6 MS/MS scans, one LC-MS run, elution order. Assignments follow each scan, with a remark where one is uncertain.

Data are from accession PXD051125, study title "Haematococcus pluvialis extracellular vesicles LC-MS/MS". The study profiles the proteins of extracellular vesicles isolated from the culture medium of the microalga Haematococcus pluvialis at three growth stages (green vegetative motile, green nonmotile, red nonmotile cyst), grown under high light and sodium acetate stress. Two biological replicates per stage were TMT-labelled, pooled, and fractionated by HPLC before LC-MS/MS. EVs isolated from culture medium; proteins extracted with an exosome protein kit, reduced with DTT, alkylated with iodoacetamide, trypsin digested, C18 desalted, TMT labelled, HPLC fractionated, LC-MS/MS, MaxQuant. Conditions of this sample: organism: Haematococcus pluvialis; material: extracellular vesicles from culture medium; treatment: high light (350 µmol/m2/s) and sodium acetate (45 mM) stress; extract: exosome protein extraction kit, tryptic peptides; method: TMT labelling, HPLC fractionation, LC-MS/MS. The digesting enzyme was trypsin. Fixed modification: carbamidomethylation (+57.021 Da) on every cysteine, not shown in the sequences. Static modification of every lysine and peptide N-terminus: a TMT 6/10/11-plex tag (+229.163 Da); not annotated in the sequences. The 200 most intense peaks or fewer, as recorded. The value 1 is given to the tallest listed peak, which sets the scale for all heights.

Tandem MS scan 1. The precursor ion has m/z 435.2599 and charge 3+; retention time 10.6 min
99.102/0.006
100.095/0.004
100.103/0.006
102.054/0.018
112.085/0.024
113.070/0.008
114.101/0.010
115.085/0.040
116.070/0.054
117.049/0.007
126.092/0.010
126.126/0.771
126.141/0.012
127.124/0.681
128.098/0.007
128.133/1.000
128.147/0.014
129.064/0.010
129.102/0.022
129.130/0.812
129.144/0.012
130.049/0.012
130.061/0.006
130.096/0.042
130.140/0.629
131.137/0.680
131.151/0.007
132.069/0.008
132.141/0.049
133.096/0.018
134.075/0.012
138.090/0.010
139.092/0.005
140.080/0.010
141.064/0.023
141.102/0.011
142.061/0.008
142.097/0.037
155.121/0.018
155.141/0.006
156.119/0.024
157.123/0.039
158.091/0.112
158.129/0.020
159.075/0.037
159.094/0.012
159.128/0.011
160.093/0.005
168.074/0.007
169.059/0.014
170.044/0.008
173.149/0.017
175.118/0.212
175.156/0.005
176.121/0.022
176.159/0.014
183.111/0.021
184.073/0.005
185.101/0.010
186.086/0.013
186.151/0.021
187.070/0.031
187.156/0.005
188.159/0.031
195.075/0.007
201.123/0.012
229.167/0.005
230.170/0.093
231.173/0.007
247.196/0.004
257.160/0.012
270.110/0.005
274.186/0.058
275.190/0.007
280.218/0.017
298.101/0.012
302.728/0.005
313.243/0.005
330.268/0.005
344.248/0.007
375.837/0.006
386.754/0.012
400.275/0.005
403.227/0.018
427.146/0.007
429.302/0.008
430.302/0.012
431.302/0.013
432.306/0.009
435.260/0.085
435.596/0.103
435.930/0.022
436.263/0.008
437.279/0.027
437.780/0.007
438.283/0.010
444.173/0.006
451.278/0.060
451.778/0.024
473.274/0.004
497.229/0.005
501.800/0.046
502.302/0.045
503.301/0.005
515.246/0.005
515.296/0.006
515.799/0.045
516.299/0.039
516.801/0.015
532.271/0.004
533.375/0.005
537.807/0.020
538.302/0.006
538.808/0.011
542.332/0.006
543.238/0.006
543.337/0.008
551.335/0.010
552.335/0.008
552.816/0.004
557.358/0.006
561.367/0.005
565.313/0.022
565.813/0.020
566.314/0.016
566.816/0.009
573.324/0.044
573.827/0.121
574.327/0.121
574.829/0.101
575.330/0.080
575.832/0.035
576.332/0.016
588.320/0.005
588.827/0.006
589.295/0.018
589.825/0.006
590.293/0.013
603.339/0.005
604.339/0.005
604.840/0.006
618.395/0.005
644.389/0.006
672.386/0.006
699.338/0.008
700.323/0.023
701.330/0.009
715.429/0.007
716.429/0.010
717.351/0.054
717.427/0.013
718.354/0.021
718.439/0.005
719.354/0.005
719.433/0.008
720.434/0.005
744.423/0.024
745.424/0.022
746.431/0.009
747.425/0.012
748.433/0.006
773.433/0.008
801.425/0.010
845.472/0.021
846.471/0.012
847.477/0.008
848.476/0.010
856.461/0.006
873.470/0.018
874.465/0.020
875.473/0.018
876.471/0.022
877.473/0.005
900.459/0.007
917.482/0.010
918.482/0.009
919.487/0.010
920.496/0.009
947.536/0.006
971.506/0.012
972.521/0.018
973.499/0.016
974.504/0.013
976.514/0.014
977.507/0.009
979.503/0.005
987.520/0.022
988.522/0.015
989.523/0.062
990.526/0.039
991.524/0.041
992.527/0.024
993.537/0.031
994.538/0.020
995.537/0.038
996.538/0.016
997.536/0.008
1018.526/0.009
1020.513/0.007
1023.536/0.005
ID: KQGEEVR
Confidence: 0.90
PTMs: only the fixed ones; Chemical formula: C50[13C]8H100N14[15N]2O17; Precursor error: -6.3 ppm; Source protein: tryptophan--tRNA ligase (HaLaN_03205, A0A699YDP1)
Fragment matches: imm(E) 102.054; imm(R-NH3) 112.085; reporter ion 126.126; reporter ion 127.124; reporter ion 128.133; reporter ion 129.130; reporter ion 129.144; reporter ion 130.140; reporter ion 131.137; reporter ion 131.151; reporter ion iso1 132.141; y1-NH3 158.091; y1-NH3 iso1 159.094; y1 175.118; y1 iso1 176.121; whole tag 230.170; whole tag iso1 231.173; y2-NH3 257.160; y2 274.186; y2 iso1 275.190; b3^2 386.754; y3 403.227; prec^3 435.260; prec^3 iso1 435.596; prec^3 iso2 435.930; prec^3 iso3 436.263; int QGEE 444.173; b4^2 451.278; b4^2 iso1 451.778; y4-NH3 515.246; b5^2 515.799; b5^2 iso1 516.299; b5^2 iso2 516.801; y4 532.271; y5 589.295; y5 iso1 590.293; y6-H2O 699.338; y6-NH3 700.323; y6-NH3 iso1 701.330; y6 717.351; y6 iso1 718.354; y6 iso2 719.354

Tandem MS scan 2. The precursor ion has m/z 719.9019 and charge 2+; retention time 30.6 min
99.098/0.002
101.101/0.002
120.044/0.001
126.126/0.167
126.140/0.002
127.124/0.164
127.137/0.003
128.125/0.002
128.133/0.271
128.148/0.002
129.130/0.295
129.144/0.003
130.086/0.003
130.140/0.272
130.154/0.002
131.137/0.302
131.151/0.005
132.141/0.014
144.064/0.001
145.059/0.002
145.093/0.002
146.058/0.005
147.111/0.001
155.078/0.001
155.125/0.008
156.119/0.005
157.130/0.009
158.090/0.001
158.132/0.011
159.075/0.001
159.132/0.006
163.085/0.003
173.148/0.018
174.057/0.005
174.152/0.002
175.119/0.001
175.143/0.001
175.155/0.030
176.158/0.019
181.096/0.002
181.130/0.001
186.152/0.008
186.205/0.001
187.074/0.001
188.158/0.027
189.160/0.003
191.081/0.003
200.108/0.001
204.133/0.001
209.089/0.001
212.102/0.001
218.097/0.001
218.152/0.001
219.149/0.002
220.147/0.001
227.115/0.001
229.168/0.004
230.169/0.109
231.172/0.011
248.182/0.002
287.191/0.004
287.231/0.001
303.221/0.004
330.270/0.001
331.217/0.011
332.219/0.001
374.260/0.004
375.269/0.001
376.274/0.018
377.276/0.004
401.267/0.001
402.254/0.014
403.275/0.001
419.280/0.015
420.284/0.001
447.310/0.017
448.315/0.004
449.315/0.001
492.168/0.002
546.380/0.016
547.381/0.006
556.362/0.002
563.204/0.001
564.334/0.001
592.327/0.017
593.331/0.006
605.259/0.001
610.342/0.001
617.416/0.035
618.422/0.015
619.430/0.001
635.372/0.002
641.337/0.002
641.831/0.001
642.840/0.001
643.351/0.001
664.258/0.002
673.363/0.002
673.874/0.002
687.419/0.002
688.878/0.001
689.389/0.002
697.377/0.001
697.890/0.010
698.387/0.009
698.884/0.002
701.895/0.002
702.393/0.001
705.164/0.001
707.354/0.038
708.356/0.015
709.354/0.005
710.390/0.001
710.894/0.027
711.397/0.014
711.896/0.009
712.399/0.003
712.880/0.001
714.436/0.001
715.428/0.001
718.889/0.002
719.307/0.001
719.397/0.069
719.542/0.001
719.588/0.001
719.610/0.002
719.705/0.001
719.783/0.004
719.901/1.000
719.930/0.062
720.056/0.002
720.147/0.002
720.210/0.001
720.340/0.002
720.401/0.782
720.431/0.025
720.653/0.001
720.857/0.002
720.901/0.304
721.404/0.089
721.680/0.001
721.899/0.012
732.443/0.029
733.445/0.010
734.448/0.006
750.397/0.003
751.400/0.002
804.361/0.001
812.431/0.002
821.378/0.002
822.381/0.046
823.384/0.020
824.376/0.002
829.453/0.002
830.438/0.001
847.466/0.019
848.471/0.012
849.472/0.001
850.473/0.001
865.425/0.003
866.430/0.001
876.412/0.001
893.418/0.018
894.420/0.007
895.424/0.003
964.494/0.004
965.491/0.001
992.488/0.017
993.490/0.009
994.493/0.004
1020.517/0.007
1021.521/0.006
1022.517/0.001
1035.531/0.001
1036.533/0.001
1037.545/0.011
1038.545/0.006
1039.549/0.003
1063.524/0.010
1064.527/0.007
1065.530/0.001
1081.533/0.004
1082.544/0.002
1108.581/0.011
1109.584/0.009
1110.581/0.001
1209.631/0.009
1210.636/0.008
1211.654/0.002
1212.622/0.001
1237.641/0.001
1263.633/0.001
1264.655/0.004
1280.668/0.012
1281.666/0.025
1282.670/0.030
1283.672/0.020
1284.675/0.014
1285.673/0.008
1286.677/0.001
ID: unassigned

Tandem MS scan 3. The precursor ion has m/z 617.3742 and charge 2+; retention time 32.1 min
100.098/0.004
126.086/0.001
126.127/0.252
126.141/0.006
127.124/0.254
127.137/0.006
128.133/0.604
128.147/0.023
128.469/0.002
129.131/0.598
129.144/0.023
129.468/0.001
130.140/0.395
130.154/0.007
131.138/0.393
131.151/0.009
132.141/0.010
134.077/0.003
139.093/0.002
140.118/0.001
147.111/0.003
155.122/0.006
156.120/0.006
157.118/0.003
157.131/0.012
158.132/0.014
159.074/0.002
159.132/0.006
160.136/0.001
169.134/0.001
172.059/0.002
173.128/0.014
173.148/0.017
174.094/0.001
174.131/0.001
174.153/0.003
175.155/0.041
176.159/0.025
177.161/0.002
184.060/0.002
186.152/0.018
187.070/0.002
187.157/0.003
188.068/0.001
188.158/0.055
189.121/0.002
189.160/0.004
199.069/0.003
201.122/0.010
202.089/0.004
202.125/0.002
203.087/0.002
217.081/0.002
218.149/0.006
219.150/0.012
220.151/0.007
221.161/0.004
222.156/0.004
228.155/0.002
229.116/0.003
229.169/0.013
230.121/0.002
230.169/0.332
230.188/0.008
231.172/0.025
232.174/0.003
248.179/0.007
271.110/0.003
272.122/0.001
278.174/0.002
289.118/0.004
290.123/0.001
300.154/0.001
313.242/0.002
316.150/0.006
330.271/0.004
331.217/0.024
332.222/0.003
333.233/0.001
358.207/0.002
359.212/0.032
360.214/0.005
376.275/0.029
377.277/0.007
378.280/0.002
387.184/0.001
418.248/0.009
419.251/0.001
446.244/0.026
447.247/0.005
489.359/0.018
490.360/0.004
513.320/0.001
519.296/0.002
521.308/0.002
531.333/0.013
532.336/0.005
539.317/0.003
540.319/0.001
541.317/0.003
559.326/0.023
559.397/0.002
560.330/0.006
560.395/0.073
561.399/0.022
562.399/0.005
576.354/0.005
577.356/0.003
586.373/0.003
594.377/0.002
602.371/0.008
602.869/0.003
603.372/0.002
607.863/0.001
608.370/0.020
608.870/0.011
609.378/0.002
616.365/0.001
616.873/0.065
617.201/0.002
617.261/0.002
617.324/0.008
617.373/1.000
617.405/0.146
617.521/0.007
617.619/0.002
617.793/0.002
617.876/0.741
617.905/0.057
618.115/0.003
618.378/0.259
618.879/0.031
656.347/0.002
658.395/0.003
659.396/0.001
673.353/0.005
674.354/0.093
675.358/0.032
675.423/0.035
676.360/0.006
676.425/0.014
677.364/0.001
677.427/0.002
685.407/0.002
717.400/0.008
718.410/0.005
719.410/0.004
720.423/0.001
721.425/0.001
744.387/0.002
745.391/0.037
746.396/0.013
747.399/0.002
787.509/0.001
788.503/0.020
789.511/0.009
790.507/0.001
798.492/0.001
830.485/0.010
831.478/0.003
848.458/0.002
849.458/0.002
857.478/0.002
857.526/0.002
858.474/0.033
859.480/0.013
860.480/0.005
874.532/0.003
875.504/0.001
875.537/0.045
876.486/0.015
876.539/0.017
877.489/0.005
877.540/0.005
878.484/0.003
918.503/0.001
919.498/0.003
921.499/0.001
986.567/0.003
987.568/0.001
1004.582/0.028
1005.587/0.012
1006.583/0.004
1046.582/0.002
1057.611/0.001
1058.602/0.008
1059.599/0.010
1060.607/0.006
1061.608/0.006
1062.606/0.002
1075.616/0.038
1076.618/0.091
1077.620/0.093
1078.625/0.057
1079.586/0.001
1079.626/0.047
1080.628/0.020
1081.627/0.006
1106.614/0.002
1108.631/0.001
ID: ESIDALK
Confidence: 0.90
PTMs: only the fixed ones; Chemical formula: C49[13C]8H98N10[15N]2O17; Precursor error: -3.5 ppm; Source protein: Uncharacterized protein (HaLaN_30369, A0A6A0AH26)
Fragment matches: reporter ion 126.127; reporter ion 127.124; reporter ion 127.137; reporter ion 128.133; reporter ion 129.131; reporter ion 129.144; reporter ion 130.140; reporter ion 131.138; reporter ion 131.151; reporter ion iso1 132.141; whole tag 230.169; whole tag iso1 231.172; whole tag iso2 232.174; int IDA 300.154; int SID 316.150; a1 331.217; a1 iso1 332.222; b1 359.212; b1 iso1 360.214; y1 376.275; y1 iso1 377.277; y1 iso2 378.280; int SIDA 387.184; a2 418.248; a2 iso1 419.251; b2 446.244; b2 iso1 447.247; y2 489.359; y2 iso1 490.360; a3 531.333; a3 iso1 532.336; b3-H2O 541.317; b3 559.326; b3 iso1 560.330; y3 560.395; y3 iso1 561.399; y3 iso2 562.399; prec-H2O^2 608.370; prec-H2O^2 iso1 608.870; prec-H2O^2 iso2 609.378; prec^2 617.373; b4-H2O 656.347; y4-NH3 658.395; y4-NH3 iso1 659.396; b4 674.354; b4 iso1 675.358; y4 675.423; b4 iso2 676.360; y4 iso1 676.425; b4 iso3 677.364; y4 iso2 677.427; a5 717.400; b5 745.391; b5 iso1 746.396; b5 iso2 747.399; y5 788.503; y5 iso1 789.511; a6 830.485; y6-H2O 857.526; b6 858.474; b6 iso1 859.480; b6 iso2 860.480; y6 875.537; y6 iso1 876.539; y6 iso2 877.540

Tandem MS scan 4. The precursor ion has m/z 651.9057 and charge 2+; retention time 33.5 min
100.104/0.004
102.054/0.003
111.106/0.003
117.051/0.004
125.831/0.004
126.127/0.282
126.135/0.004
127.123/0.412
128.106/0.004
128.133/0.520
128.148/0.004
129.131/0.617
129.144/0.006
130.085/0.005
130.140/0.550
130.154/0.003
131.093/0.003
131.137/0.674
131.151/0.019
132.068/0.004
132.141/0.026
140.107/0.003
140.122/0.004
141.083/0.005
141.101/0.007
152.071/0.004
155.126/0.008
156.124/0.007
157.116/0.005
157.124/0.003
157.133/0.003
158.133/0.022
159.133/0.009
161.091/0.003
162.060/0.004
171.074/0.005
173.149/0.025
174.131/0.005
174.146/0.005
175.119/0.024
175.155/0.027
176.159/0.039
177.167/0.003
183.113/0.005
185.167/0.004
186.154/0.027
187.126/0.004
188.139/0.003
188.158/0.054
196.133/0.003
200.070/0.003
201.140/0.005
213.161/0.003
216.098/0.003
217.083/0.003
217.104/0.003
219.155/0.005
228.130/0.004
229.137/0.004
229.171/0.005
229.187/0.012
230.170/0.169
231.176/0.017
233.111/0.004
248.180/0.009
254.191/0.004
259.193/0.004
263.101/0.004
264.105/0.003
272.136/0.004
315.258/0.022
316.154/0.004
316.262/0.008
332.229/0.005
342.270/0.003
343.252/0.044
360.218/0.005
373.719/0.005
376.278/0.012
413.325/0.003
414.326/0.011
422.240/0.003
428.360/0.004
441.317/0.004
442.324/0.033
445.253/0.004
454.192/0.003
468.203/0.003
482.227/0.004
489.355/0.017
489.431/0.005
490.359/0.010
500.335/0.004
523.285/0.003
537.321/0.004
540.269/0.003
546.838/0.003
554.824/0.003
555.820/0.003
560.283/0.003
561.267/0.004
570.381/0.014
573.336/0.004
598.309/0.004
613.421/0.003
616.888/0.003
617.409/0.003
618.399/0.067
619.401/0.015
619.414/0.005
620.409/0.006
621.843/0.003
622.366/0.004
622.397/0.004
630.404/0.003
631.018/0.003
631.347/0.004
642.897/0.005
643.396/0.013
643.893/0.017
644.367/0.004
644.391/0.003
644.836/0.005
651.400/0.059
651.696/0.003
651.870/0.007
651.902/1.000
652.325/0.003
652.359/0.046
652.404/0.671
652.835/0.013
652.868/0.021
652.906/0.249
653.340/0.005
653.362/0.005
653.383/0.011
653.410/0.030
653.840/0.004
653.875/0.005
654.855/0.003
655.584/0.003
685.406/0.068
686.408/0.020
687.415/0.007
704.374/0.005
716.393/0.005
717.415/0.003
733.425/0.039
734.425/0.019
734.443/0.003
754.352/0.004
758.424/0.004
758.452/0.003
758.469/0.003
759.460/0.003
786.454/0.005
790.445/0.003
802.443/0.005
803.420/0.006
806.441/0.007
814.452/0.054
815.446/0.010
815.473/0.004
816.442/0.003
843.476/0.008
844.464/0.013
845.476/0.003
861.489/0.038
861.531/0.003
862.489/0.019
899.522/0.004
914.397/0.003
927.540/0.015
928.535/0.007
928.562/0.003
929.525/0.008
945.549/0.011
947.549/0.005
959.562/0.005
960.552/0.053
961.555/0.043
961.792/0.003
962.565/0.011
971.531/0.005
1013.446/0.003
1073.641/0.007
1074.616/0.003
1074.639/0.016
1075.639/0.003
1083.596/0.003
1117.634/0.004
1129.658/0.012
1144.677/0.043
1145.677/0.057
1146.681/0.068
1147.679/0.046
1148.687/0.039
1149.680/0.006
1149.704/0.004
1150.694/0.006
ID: IVQDELK
Confidence: 0.85
PTMs: only the fixed ones; Chemical formula: C53[13C]8H105N11[15N]2O17; Precursor error: +0.6 ppm
Fragment matches: imm(E) 102.054; reporter ion 126.127; reporter ion 126.135; reporter ion 127.123; reporter ion 128.133; reporter ion 129.131; reporter ion 129.144; reporter ion 130.140; reporter ion 131.137; reporter ion 131.151; reporter ion iso1 132.141; whole tag 230.170; whole tag iso1 231.176; a1 315.258; a1 iso1 316.262; b1 343.252; y1 376.278; a2 414.326; y5-H2O^2 422.240; b2 442.324; y2 489.355; y2 iso1 490.359; b3 570.381; y3 618.399; y3 iso1 619.401; y3 iso2 620.409; prec-H2O^2 642.897; prec-NH3^2 643.396; prec-NH3^2 iso1 643.893; prec-NH3^2 iso2 644.391; prec^2 651.902; prec^2 iso1 652.404; prec^2 iso2 652.906; b4 685.406; b4 iso1 686.408; b4 iso2 687.415; y4-NH3 716.393; y4 733.425; y4 iso1 734.425; a5 786.454; b5 814.452; y5-H2O 843.476; y5-NH3 844.464; y5 861.489; y5 iso1 862.489; b6 927.540; y6 960.552; y6 iso1 961.555; y6 iso2 962.565

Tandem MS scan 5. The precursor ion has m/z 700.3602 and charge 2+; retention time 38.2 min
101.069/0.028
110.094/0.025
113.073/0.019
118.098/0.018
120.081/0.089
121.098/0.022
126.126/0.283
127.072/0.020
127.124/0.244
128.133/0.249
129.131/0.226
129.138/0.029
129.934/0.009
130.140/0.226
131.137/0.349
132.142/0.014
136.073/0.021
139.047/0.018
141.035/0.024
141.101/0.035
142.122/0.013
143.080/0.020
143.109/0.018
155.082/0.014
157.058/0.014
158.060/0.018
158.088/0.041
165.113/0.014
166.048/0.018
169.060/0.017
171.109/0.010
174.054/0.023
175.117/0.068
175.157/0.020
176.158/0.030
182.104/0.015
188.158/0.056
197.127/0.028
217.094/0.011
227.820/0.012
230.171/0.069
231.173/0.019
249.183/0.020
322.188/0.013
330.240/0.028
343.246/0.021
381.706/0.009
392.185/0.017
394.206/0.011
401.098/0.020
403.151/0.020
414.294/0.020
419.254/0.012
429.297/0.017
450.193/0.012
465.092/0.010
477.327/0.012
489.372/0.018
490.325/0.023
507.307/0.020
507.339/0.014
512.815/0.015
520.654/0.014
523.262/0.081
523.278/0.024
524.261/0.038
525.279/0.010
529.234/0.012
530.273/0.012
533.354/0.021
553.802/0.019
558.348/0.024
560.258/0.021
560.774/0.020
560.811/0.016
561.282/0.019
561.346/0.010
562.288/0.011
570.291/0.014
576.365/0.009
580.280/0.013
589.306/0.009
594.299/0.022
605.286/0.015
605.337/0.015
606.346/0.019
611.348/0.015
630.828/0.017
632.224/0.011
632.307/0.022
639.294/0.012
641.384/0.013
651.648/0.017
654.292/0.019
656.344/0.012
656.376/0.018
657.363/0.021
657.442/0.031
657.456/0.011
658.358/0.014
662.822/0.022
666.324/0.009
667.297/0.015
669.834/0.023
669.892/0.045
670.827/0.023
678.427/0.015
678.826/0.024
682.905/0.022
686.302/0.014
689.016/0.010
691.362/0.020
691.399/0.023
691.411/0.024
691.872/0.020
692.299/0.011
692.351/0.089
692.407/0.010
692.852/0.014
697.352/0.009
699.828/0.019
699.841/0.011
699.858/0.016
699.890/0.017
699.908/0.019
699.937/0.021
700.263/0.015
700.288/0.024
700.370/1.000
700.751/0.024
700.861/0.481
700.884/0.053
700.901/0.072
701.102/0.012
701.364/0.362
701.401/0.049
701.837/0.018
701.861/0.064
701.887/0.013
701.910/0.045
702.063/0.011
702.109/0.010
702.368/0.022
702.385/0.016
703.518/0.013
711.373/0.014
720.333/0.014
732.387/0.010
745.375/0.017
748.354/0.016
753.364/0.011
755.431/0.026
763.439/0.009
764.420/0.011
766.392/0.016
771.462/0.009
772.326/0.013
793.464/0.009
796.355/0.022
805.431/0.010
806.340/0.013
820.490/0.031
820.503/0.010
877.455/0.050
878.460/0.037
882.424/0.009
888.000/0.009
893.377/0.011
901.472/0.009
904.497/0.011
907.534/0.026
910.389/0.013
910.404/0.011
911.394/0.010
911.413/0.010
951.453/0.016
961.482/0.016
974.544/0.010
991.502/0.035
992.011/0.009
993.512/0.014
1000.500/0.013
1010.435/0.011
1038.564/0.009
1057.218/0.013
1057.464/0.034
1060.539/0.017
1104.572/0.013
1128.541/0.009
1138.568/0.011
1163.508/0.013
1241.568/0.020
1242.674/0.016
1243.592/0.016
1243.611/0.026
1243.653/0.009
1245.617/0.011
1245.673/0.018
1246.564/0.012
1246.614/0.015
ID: LFNSADNFSR
Confidence: 0.85
PTMs: only the fixed ones; Chemical formula: C59[13C]4H95N16[15N]O19; Precursor error: -2.6 ppm; Source protein: PLAT domain-containing protein (HaLaN_00515, A0A699Y7C9)
Fragment matches: imm(F) 120.081; reporter ion 126.126; reporter ion 127.124; reporter ion 128.133; reporter ion 129.131; reporter ion 129.138; reporter ion 130.140; reporter ion 131.137; reporter ion iso1 132.142; y1 175.117; whole tag 230.171; whole tag iso1 231.173; y3-NH3 392.185; b2 490.325; y4 523.262; y4 iso1 524.261; y9^2 529.234; a3 576.365; prec-H2O^2 691.362; b4 691.399; y6-NH3 692.299; y7 796.355; b6 877.455; b6 iso1 878.460; y8-NH3 893.377; y8 910.404; y8 iso1 911.413; b7 991.502; y9 1057.464; b8 1138.568

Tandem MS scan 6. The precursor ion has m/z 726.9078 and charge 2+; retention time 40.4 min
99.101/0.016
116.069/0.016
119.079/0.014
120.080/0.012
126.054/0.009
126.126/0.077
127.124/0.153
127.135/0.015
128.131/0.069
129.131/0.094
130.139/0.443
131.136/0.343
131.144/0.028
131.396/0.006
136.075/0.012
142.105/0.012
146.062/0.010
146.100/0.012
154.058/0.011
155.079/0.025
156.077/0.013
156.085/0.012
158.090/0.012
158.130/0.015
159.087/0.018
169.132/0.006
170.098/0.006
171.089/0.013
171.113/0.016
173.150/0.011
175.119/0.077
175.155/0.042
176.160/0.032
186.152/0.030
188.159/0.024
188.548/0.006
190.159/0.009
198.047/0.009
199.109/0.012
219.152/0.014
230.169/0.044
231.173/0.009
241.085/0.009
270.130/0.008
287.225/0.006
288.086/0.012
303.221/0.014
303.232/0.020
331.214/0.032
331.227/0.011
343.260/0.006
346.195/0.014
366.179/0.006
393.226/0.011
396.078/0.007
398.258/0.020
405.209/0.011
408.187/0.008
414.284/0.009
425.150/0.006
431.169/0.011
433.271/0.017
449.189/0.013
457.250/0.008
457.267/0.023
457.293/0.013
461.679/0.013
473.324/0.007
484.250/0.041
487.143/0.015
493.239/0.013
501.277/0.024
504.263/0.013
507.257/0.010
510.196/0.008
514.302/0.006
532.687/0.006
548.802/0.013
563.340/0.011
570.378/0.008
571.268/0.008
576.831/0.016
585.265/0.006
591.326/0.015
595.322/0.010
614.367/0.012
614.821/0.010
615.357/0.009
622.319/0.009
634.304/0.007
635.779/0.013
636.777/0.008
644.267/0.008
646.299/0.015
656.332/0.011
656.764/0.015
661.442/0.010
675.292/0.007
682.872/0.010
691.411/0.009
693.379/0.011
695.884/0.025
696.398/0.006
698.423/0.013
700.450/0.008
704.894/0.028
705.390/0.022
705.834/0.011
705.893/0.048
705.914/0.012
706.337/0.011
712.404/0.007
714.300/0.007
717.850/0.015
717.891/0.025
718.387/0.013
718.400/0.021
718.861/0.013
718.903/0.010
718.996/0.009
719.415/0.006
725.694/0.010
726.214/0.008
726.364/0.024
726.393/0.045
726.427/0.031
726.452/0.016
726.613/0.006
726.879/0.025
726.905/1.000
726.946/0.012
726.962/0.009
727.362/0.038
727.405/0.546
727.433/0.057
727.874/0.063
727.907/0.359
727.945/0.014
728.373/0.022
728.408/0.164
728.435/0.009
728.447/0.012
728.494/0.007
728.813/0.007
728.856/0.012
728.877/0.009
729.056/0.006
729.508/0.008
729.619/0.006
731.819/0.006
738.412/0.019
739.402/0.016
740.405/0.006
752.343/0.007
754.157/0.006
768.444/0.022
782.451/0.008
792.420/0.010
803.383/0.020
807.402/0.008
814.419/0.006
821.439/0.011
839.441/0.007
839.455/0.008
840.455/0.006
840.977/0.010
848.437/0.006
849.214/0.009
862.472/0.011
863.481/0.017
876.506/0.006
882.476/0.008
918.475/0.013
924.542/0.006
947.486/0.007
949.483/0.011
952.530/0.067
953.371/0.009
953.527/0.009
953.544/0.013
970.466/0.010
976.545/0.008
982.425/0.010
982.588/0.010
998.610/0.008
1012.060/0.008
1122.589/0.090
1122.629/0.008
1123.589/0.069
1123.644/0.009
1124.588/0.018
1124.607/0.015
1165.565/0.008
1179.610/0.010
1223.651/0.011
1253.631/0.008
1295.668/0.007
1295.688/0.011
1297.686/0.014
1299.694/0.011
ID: TPYFTIPTQR
Confidence: 0.70
Fragment matches: imm(F) 120.080; reporter ion 126.126; reporter ion 127.124; reporter ion 127.135; reporter ion 128.131; reporter ion 129.131; reporter ion 130.139; reporter ion 131.136; reporter ion 131.144; imm(Y) 136.075; y1-NH3 158.090; y1 175.119; whole tag 230.169; whole tag iso1 231.173; a1 303.221; b1 331.214; int PYF 408.187; y4-NH3 484.250; y4 501.277; y8-H2O^2 504.263; a3 563.340; b3 591.326; y5 614.367; int PYFTI 622.319; prec-H2O^2 717.891; prec-H2O^2 iso1 718.387; prec^2 726.905; b4 738.412; b5-H2O 821.439; b5 839.441; y7 862.472; b6 952.530; b6 iso1 953.527; y9 1122.589; y9 iso1 1123.589; y9 iso2 1124.588